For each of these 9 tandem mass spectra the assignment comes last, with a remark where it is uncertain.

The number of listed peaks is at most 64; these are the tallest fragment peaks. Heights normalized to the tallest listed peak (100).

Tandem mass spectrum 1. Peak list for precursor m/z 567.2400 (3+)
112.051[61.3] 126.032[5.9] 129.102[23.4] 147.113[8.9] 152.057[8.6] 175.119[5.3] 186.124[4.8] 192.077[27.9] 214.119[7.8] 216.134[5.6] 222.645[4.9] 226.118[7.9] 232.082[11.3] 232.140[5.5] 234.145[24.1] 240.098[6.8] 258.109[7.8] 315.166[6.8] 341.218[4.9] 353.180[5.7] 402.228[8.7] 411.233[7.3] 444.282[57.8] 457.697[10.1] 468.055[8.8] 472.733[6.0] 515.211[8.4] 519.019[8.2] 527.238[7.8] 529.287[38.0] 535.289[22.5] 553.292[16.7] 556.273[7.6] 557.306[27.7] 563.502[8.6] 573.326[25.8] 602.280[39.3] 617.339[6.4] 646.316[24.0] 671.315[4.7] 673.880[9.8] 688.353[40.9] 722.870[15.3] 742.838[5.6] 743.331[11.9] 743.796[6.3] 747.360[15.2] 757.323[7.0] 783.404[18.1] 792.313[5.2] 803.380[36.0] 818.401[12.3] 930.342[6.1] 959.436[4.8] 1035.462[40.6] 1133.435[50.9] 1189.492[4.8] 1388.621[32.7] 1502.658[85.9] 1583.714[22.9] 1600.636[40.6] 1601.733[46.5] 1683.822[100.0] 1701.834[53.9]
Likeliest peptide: VNKADDS[Phospho]SDDEPLSK
How sure: 0.75
Could also be: VNKADDSS[Phospho]DDEPLSK, probability 0.20
Too few site-determining ions to place the modification firmly.
Source protein: DEK-C domain-containing protein (A0A913Y948)
Position in protein: 344-358
Protein's organism: Exaiptasia diaphana
Precursor neutral mass: 1698.698 Da
Ions assigned under the best match: 147.11 y(1), 234.15 y(2), 444.28 y(4), 222.65 y(4)^2, 573.33 y(5), 688.35 y(6), 803.38 y(7), 743.80 y(13)^2, 1600.64 y(14), 214.12 b(2), 129.10 y(1)-18, 216.13 y(2)-18, 959.44 y(9)-98, 1189.49 y(11)-98, 1388.62 y(13)-98, 1502.66 y(14)-98, 792.31 y(14)-17^2, 457.70 b(9)-98^2, 515.21 b(10)-98^2, 186.12 a(2), 315.17 internal KAD

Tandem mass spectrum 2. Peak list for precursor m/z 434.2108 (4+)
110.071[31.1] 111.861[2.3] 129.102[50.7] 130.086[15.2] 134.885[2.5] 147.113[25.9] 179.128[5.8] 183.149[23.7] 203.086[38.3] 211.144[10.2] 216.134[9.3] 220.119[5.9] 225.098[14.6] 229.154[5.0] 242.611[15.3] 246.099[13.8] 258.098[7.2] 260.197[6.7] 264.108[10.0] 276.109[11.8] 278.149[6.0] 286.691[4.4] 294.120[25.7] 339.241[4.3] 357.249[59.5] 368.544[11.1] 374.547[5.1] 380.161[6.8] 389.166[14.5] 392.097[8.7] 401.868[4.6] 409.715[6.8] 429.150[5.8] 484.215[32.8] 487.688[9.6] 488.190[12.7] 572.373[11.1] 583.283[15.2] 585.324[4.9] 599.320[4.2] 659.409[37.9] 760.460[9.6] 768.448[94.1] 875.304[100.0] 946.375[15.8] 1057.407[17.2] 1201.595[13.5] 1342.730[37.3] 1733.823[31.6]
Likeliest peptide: HSS[Phospho]PRDDVTSSKPIK
How sure: 0.98
Formula: C69H117N22O28P
Explained intensity: 68%
Source protein: C3H1-type domain-containing protein (A0A913XM22)
Position in protein: 837-851
Protein's organism: Exaiptasia diaphana
Precursor neutral mass: 1732.814 Da
Stretches of unproven order: H1-S2, P4-D7, S11-K12
Ions assigned: 147.11 y(1), 260.20 y(2), 357.25 y(3), 179.13 y(3)^2, 572.37 y(5), 286.69 y(5)^2, 659.41 y(6), 760.46 y(7), 1342.73 y(12), 225.10 b(2), 392.10 b(3), 875.30 b(7), 487.69 b(8)^2, 129.10 y(1)-18, 130.09 y(1)-17, 339.24 y(3)-18, 294.12 b(3)-98, 389.17 b(7)-98^2, 429.15 b(7)-18^2, 1057.41 b(9)-18, 409.72 precursor-98^4, 1733.82 precursor, 183.15 internal PI-28, 211.14 internal PI, 216.13 internal SK, 484.22 internal PRDD, 583.28 internal PRDDV, 110.07 immonium H

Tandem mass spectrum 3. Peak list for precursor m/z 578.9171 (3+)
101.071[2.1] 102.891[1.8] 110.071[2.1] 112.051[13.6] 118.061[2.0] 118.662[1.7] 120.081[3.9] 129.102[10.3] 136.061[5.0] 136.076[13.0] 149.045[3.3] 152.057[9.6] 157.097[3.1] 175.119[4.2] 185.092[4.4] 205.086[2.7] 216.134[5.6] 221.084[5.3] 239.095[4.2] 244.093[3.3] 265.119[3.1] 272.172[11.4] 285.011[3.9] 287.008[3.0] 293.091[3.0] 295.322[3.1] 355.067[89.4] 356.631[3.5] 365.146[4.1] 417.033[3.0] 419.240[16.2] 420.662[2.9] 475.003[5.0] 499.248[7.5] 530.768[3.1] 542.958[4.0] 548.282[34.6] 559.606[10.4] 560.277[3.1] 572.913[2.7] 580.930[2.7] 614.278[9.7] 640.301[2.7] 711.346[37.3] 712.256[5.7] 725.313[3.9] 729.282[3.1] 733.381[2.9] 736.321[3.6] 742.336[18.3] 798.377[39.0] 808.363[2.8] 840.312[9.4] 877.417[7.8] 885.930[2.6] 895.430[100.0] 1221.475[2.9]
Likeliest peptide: SKS[Phospho]DVDQPSYEFPR
How sure: 0.95
Could also be: S[Phospho]KSDVDQPSYEFPR, probability 0.05
Too few site-determining ions to place the modification firmly.
Formula: C72H108N19O29P
Explained intensity: 60%
Source protein: non-specific serine/threonine protein kinase (A0A913X380)
Position in protein: 974-987
Protein's organism: Exaiptasia diaphana
Precursor neutral mass: 1733.729 Da
Stretches of unproven order: S1-K2, S3-D6
Ions assigned under the best match: 175.12 y(1), 272.17 y(2), 419.24 y(3), 548.28 y(4), 711.35 y(5), 798.38 y(6), 895.43 y(7), 216.13 b(2), 712.26 b(6), 356.63 b(6)^2, 840.31 b(7), 420.66 b(7)^2, 877.42 y(7)-18, 499.25 b(5)-98, 614.28 b(6)-98, 742.34 b(7)-98, 572.91 precursor-18^3, 157.10 internal PS-28, 185.09 internal PS, 244.09 internal DQ, 101.07 immonium Q, 120.08 immonium F, 136.08 immonium Y

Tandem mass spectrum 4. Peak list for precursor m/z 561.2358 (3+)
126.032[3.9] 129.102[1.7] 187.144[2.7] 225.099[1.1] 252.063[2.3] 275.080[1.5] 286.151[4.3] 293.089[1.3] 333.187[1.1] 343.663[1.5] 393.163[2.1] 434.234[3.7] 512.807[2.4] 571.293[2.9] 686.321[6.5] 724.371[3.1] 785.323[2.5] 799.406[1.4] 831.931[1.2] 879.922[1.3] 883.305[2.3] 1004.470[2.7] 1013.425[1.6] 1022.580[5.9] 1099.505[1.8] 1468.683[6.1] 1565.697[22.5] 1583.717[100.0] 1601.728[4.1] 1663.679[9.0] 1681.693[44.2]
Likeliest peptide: DRS[Phospho]GSGNELDHTGTR
How sure: 0.50
Could also be: DRSGS[Phospho]GNELDHTGTR, probability 0.45
Too few site-determining ions to place the modification firmly.
Precursor neutral mass: 1680.686 Da
Ions assigned under the best match: 333.19 y(3), 434.23 y(4), 571.29 y(5), 286.15 y(5)^2, 686.32 y(6), 343.66 y(6)^2, 799.41 y(7), 1099.51 y(10), 883.31 b(8), 1468.68 y(14)-98, 785.32 b(8)-98, 393.16 b(8)-98^2, 1013.43 b(10)-98, 1681.69 precursor

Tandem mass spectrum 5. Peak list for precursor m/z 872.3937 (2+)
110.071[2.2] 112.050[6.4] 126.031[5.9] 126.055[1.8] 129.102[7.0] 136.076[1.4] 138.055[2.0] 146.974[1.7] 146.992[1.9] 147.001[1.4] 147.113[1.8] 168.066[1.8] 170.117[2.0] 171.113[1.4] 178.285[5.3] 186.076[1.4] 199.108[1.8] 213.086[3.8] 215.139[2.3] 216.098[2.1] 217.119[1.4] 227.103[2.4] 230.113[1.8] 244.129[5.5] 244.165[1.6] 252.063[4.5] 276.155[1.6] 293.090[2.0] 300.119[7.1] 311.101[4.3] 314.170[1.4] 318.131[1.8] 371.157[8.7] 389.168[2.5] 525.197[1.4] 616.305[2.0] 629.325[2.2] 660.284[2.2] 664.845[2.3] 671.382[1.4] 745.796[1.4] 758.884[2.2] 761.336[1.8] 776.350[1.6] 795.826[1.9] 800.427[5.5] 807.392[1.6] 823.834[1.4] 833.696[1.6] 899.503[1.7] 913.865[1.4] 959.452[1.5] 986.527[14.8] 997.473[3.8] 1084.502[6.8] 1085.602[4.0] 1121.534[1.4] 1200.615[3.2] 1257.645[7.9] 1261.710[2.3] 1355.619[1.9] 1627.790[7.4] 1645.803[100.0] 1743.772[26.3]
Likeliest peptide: [Acetyl]-STSAGDVSVEIRGS[Phospho]EK
How sure: 0.99
Formula: C67H115N20O32P
Explained intensity: 39%
Source protein: Caveolin (A0A913XYC6)
Position in protein: 2-17
Protein's organism: Exaiptasia diaphana
Precursor neutral mass: 1742.773 Da
Stretches of unproven order: S1-S3, G5-V7, V9-S14
Ions assigned: 147.11 y(1), 276.16 y(2), 997.47 y(8), 1084.50 y(9), 1355.62 y(12), 318.13 b(3), 389.17 b(4), 660.28 b(7), 129.10 y(1)-18, 671.38 y(6)-98, 800.43 y(7)-98, 899.50 y(8)-98, 986.53 y(9)-98, 1085.60 y(10)-98, 1200.62 y(11)-98, 1257.65 y(12)-98, 629.33 y(12)-98^2, 664.85 y(13)-98^2, 758.88 y(15)-98^2, 213.09 b(2)-18, 300.12 b(3)-18, 371.16 b(4)-18, 1743.77 precursor, 216.10 internal SAG

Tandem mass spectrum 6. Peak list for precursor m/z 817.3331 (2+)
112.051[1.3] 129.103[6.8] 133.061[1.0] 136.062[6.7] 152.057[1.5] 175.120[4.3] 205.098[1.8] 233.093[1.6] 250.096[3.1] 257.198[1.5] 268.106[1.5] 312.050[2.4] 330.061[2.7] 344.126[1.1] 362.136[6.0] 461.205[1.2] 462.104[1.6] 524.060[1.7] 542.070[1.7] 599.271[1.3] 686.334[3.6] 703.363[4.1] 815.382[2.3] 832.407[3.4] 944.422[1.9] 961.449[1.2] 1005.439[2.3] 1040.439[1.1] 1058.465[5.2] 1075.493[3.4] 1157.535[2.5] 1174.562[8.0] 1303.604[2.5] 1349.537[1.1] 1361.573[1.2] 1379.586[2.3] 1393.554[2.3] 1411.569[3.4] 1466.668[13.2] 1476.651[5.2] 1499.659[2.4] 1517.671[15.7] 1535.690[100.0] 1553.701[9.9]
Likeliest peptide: S[Phospho]YEVNEEGSGGNRR
How sure: 0.99
Formula: C61H97N22O29P
Explained intensity: 26%
Precursor neutral mass: 1632.652 Da
Stretches of unproven order: G8-R13
Ions assigned: 175.12 y(1), 703.36 y(7), 832.41 y(8), 961.45 y(9), 1075.49 y(10), 1174.56 y(11), 1303.60 y(12), 1466.67 y(13), 686.33 y(7)-17, 815.38 y(8)-17, 944.42 y(9)-17, 1058.47 y(10)-17, 1157.54 y(11)-17, 233.09 b(2)-98, 362.14 b(3)-98, 461.21 b(4)-98, 1361.57 b(13)-98

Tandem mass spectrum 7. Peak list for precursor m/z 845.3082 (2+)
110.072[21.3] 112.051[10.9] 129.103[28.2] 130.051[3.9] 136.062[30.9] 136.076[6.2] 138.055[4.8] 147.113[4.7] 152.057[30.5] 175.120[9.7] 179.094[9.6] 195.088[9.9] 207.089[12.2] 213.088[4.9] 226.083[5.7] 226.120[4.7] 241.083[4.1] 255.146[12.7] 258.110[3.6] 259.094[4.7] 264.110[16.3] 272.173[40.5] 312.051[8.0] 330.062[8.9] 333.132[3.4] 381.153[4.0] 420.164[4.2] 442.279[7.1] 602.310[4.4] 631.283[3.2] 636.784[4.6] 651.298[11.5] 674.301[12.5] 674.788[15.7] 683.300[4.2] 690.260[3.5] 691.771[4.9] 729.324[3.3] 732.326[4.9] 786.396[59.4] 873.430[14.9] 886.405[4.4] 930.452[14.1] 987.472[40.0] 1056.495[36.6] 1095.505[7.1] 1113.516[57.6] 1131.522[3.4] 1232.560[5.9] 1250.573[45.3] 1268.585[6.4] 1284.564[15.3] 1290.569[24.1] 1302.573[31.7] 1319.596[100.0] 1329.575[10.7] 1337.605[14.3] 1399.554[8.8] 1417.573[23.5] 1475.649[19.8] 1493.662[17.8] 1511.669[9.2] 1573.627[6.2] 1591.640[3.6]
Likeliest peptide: S[Phospho]SSHGS[Phospho]GGSPSC[Carbamidomethyl]GIPR
How sure: 0.55
Could also be: SSS[Phospho]HGS[Phospho]GGSPSC[Carbamidomethyl]GIPR, probability 0.35; SS[Phospho]SHGS[Phospho]GGSPSC[Carbamidomethyl]GIPR, probability 0.05
Too few site-determining ions to place the modification firmly.
Precursor neutral mass: 1688.602 Da
Ions assigned under the best match: 175.12 y(1), 272.17 y(2), 442.28 y(4), 602.31 y(5), 786.40 y(7), 873.43 y(8), 930.45 y(9), 987.47 y(10), 255.15 y(2)-17, 1056.50 y(11)-98, 1113.52 y(12)-98, 1250.57 y(13)-98, 1337.61 y(14)-98, 1417.57 y(14)-18, 381.15 b(4)-98, 195.09 internal HG, 110.07 immonium H

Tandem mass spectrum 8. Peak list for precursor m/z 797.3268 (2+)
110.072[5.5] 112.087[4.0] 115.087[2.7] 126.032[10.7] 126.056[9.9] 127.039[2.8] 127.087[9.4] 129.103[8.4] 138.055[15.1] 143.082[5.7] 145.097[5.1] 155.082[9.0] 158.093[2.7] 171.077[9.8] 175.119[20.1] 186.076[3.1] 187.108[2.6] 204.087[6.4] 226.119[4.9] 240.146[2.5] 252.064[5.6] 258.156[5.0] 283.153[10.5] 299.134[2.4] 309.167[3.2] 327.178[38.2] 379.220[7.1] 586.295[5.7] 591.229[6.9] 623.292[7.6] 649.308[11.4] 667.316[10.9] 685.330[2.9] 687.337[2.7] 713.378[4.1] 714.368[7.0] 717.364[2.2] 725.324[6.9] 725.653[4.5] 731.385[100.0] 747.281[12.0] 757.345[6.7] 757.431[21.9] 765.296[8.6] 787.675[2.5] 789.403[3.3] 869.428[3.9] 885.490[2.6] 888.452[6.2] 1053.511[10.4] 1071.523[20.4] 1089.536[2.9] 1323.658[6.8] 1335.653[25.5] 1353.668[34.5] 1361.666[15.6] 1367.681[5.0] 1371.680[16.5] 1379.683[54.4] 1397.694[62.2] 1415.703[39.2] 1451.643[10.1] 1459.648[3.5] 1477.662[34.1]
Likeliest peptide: RTS[Phospho]PSSS[Phospho]PPGSAFR
How sure: 0.75
Could also be: RTS[Phospho]PS[Phospho]SSPPGSAFR, probability 0.10; other, probability 0.15
Too few site-determining ions to place the modification firmly.
Source protein: Uncharacterized protein (A0A913Y5T0)
Position in protein: 131-144
Protein's organism: Exaiptasia diaphana
Precursor neutral mass: 1592.639 Da
Ions assigned under the best match: 175.12 y(1), 731.39 y(7), 258.16 b(2), 158.09 y(1)-17, 713.38 y(7)-18, 714.37 y(7)-17, 1071.52 y(11)-98, 240.15 b(2)-18, 327.18 b(3)-98, 591.23 b(5)-18, 765.30 b(7)-98, 112.09 immonium R-17

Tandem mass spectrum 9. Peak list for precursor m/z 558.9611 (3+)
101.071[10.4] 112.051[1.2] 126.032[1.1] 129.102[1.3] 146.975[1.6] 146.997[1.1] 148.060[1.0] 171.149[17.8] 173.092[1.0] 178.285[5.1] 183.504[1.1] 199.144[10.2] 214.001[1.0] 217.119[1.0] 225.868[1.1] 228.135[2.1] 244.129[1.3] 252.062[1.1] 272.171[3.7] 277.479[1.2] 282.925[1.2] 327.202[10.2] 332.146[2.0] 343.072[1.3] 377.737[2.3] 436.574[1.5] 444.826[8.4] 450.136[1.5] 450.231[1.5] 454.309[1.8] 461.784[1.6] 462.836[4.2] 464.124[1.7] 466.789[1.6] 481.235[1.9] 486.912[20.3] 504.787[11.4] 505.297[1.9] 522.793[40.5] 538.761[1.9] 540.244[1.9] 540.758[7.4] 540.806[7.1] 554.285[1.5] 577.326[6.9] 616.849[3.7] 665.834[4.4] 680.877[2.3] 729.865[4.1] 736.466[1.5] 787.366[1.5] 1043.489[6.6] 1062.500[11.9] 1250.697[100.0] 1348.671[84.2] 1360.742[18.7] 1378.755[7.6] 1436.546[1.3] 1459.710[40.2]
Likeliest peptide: VVQPGSSVS[Phospho]PTKRPR
How sure: 0.95
Formula: C68H120N23O24P
Explained intensity: 63%
Precursor neutral mass: 1673.861 Da
Stretches of unproven order: P4-S6, S7-S9, P10-R13, P14-R15
Ions assigned: 272.17 y(2), 377.74 y(6)^2, 554.29 y(9)^2, 1348.67 y(12), 450.23 y(12)^3, 199.14 b(2), 327.20 b(3), 461.78 y(8)-98^2, 505.30 y(9)-98^2, 577.33 y(11)-98^2, 1250.70 y(12)-98, 665.83 y(12)-18^2, 1378.76 y(13)-98, 1459.71 y(13)-17, 729.87 y(13)-18^2, 171.15 a(2), 228.14 internal VQ, 101.07 immonium Q

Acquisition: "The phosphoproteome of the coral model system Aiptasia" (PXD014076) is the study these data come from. The sample analysed here came from Exaiptasia diaphana. Proteolysis: trypsin. Fragment m/z values are singly charged equivalents where a charge could be assigned, and as recorded otherwise.